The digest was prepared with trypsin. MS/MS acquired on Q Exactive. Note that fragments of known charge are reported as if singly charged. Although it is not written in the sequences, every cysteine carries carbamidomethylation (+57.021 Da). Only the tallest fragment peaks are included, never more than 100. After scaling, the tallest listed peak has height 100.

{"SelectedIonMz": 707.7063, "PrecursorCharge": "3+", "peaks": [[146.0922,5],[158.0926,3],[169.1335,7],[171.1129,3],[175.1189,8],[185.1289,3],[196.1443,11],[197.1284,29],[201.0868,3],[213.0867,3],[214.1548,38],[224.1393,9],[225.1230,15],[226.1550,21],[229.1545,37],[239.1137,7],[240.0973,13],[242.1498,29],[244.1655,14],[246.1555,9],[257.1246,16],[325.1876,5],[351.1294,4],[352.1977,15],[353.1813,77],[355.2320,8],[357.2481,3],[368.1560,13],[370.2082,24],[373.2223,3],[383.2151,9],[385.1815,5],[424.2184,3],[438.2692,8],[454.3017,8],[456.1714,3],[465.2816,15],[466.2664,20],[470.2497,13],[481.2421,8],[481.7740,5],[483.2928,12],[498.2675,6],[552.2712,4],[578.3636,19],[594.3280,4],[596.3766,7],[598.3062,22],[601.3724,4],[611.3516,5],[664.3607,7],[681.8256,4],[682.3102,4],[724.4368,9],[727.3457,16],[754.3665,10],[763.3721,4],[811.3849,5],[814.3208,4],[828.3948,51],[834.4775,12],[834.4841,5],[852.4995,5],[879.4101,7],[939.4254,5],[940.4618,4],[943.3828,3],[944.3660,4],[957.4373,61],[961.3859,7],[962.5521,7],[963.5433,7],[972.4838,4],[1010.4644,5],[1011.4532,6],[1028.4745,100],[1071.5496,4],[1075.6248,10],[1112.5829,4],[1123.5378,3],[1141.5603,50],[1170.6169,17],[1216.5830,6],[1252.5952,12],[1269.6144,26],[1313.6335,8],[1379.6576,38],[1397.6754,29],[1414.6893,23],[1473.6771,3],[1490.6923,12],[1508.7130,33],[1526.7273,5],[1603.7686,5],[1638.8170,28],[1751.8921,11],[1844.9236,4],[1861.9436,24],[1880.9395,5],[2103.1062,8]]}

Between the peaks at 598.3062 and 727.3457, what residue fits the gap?
Gap of 129.0395 observed, consistent with residue mass 129.0426 for glutamate (E).

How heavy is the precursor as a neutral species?
Mass (neutral) 2120.097 Da, computed as (m/z − 1.00728) × 3.

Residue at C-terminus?
Arginine, R.

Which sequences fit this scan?
QIQILQQQLAETEQSHAR
Confidence in the match: firm, 99%

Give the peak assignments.
y1-17 158.0926, y1 175.1189, int(LA) 185.1289, int(AE) 201.0868, a2 214.1548, b2-18 224.1393, b2-17 225.1230, b2 242.1498, y2 246.1555, int(QQ) 257.1246, b3-18 352.1977, b3-17 353.1813, int(IQI) 355.2320, b3 370.2082, y3 383.2151, int(QQQ) 385.1815, b4-18 465.2816, b4-17 466.2664, y4 470.2497, b4 483.2928, int(LQQQ) 498.2675, b5-18 578.3636, b5 596.3766, y5 598.3062, b6 724.4368, y6 727.3457, y13-18(2+) 754.3665, y13(2+) 763.3721, y7 828.3948, b7-18 834.4841, b7 852.4995, y8-18 939.4254, y8 957.4373, y9-18 1010.4644, y9-17 1011.4532, y9 1028.4745, b9-18 1075.6248, y10 1141.5603, y11-17 1252.5952, y11 1269.6144, y12-18 1379.6576, y12 1397.6754, y13-17 1508.7130, y14 1638.8170, y15 1751.8921, y16-18 1861.9436